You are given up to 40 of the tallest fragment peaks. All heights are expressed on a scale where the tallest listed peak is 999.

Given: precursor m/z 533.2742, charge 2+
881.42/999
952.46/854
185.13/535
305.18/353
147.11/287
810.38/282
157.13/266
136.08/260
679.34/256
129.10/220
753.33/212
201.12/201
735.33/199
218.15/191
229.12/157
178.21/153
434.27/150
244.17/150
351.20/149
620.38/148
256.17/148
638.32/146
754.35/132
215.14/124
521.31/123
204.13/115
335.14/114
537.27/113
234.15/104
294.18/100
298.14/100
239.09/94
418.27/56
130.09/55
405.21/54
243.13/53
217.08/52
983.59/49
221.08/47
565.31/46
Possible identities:
#1 IAAMNMSLSK | 0.99
Modified residues: none; Formula: C44H80N12O14S2; Calculated monoisotopic mass: 1064.5358 Da; Mass error: -1.9 ppm; Explained intensity: 56%; Backbone bonds with an ion: 7 of 9; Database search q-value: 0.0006; Source protein: Pescadillo homolog (LOC113491694, A0A7E5V8J5); Position in protein: 275-284; Taxon: Trichoplusia ni
Interpreted peaks: 147.11 y1 | 234.15 y2 | 434.27 y4 | 679.34 y6 | 810.38 y7 | 881.42 y8 | 952.46 y9 | 185.13 b2 | 256.17 b3 | 129.10 y1-H2O | 130.09 y1-NH3 | 157.13 a2 | 201.12 internal SL

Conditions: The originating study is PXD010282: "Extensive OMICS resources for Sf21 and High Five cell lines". Species listed for the study: Spodoptera frugiperda and Trichoplusia ni. Recorded for this sample: strain: High Five; material: cells; extract: tryptic peptides, high pH reversed-phase prefractionated; method: MaxQuant Andromeda peak list, HCD FTMS. Digestion was done with trypsin. These are deconvoluted peaks, so an ion of higher charge, the precursor included, can appear at its 1+ m/z.